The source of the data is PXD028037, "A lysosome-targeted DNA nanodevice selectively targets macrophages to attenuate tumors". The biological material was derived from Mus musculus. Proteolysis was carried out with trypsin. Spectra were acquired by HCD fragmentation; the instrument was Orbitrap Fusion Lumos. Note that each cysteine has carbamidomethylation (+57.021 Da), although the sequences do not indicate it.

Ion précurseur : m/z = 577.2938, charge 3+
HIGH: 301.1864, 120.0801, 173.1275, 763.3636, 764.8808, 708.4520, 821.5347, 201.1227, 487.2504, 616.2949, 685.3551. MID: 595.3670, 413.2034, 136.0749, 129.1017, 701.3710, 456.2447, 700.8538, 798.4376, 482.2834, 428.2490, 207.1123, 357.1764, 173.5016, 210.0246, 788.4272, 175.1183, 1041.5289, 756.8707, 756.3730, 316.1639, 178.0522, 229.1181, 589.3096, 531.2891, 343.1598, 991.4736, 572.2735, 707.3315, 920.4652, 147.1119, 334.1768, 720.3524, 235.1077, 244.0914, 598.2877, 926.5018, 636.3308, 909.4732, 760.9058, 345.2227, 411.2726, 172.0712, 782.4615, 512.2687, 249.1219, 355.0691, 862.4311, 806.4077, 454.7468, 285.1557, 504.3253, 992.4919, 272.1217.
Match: VGDAIPSVEVFEGEPGK
How sure: 0.99
Modifications: none
Chemical formula: C77H120N18O27
Calculated monoisotopic mass: 1728.8570 Da
Matched intensity: 39%
Backbone bonds with an ion: 10 of 16
From protein: Peroxiredoxin-5, mitochondrial (Prdx5, P99029)
Protein positions: 54-70
Species: Mus musculus
Peak labels:
immonium F	120.0801
a2	129.1017
y1	147.1119
int GDA	244.0914
b3	272.1217
y3	301.1864
b4	343.1598
int GDAI	357.1764
y4-17	413.2034
a5	428.2490
b5	456.2447
y5	487.2504
int PSVEV	512.2687
y6-18	598.2877
y6	616.2949
y13-18(2+)	685.3551
y7	763.3636
y8	862.4311
y9	991.4736